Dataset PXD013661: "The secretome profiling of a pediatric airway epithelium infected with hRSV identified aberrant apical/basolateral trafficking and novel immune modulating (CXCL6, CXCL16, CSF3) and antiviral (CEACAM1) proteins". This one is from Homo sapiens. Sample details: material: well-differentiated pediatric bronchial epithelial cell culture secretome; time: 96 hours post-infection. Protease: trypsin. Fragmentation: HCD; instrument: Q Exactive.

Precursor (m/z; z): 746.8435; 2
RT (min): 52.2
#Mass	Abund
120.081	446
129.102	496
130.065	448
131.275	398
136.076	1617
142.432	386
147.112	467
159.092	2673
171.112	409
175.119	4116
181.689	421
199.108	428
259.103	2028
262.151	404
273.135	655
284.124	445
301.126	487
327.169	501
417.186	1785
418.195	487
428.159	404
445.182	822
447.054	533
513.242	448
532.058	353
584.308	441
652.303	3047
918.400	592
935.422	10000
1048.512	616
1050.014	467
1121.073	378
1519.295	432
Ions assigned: 120.081 (imm. F), 159.092 (imm. W), 175.119 (y1), 259.103 (b3), 284.124 (int PAD), 417.186 (a4), 428.159 (b4-NH3), 445.182 (b4), 652.303 (y5), 918.400 (y8-NH3), 935.422 (y8), 1048.512 (y9)
Interpretation: GSNWIPADSFQDR
Confidence: 90%
Modifications: none; Formula: C65H93N19O22; Error: -1.2 ppm; Backbone bonds with an ion: 5 of 12; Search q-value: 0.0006; Protein: Beta-mannosidase (MANBA, O00462); Residues: 354-366; Species: Homo sapiens; Stretches of unproven order: G1-N3, P6-D8, S9-D12